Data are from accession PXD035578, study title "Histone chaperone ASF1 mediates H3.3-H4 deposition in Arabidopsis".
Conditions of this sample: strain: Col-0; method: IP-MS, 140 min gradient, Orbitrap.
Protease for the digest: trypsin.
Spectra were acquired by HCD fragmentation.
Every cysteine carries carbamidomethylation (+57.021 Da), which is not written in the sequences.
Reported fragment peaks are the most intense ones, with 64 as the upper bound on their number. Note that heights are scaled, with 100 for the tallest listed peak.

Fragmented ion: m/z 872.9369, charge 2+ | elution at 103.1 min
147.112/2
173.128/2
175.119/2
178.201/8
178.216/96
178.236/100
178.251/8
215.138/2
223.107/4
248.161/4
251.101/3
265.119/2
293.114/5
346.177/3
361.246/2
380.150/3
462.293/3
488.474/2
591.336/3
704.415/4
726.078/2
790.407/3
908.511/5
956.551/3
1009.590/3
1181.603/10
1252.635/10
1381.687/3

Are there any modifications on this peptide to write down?
No modification to report.

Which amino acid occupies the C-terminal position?
K = lysine.

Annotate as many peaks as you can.
y1 = 147.112; y2 = 248.161; y3 = 361.246; y4 = 462.293; y5 = 591.336; y6 = 704.415; y8 = 908.511; y11 = 1181.603; y12 = 1252.635; y13 = 1381.687; b3-H2O = 346.177; a2 = 173.128

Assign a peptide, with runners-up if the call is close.
1. LSYEAGSEGFLETITK | 0.99

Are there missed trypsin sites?
The peptide contains none.

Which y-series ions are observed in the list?
y1, y2, y3, y4, y5, y6, y8, y11, y12 and y13.

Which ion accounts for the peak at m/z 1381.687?
m/z 1381.687 = y13; the last 13 residues (EAGSEGFLETITK), charge 1+.

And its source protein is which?
Calcineurin-binding protein 1 (CABIN1, F4JV59), residues 1052 to 1067; it is shared, with other genes numbering 3.